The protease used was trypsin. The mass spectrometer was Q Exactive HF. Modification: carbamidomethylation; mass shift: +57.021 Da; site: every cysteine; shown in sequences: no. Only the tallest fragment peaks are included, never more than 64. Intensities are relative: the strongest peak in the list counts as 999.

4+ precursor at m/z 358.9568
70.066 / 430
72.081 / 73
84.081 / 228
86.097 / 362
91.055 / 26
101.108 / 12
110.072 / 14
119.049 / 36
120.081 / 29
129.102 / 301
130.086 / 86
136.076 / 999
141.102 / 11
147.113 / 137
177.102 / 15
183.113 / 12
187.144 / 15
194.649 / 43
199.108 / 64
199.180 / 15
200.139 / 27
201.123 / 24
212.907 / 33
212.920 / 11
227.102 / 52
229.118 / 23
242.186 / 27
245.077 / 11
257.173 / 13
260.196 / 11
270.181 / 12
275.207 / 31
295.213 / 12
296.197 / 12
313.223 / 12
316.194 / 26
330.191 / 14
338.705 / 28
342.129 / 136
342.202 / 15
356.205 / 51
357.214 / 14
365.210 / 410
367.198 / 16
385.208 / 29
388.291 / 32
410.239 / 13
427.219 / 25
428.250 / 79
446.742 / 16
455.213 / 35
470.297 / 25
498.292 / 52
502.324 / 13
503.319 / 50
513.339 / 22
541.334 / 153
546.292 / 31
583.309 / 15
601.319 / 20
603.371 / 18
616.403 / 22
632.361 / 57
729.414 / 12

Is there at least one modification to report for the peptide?
The answer is no.

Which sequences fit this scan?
{"AKLDLYPEDLKK": "99%"}

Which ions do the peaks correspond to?
imm(Y) 136.076, imm(P) 70.066, y6^2 365.210, imm(L/I) 86.097, y1-H2O 129.102, imm(K-NH3) 84.081, b5 541.334, y1 147.113, internal PED 342.129, y1-NH3 130.086, b4 428.250, internal PE-CO 199.108, y5 632.361, internal PE 227.102, y6-H2O^2 356.205, y4 503.319, y3^2 194.649, internal PEDL 455.213, y3 388.291, y2 275.207, internal KL 242.186, b2 200.139, internal KLDL 470.297, internal LD-CO 201.123, internal LD 229.118, a5 513.339, y7^2 446.742, internal PEDLK 583.309, internal LDL 342.202, internal KLD 357.214, b4-H2O 410.239, b2-NH3 183.113, b3-NH3 296.197, y6 729.414, b3 313.223, b3-H2O 295.213, imm(K) 101.108, internal ED 245.077

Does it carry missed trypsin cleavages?
Missed cleavage count: 2; located after K2 and K11.

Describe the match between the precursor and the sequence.
Compared with the calculated m/z (358.9566), the error amounts to +0.5 ppm.

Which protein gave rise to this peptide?
Glutathione S-transferase omega-like 2 (CNAG_01893, J9VZJ8), residues 200 to 211.